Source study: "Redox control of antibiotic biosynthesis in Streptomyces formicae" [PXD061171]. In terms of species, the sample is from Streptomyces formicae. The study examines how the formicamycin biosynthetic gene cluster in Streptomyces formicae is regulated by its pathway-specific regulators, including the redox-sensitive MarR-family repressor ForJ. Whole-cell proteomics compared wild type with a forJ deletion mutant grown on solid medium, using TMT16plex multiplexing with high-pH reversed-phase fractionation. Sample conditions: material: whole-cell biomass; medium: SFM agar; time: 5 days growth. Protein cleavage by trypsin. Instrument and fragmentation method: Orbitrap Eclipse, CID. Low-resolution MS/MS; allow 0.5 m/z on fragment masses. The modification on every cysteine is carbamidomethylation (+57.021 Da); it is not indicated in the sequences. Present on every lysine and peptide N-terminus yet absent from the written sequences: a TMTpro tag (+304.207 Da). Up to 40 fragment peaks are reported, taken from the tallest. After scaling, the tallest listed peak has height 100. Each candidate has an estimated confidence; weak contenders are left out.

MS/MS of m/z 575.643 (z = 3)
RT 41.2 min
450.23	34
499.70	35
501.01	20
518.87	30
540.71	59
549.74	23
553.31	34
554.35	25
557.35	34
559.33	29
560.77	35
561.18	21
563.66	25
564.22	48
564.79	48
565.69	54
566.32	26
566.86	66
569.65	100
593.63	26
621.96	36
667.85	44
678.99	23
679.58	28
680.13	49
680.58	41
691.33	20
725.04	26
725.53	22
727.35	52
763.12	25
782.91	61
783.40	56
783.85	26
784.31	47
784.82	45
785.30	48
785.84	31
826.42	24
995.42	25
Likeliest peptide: RDWHVSSPPPSR [fairly confident, 90%]
PTMs: only the fixed ones
Monoisotopic mass: 1723.9079 Da
Bond coverage: 3 of 11
Order not shown by the fragments: R1-H4, P8-R12
Identified fragments: [(450.23, "b4++"), (553.31, "y5"), (559.33, "b2-NH3"), (566.32, "y10-H2O++"), (569.65, "parent-H2O+++"), (727.35, "y7"), (826.42, "y8")]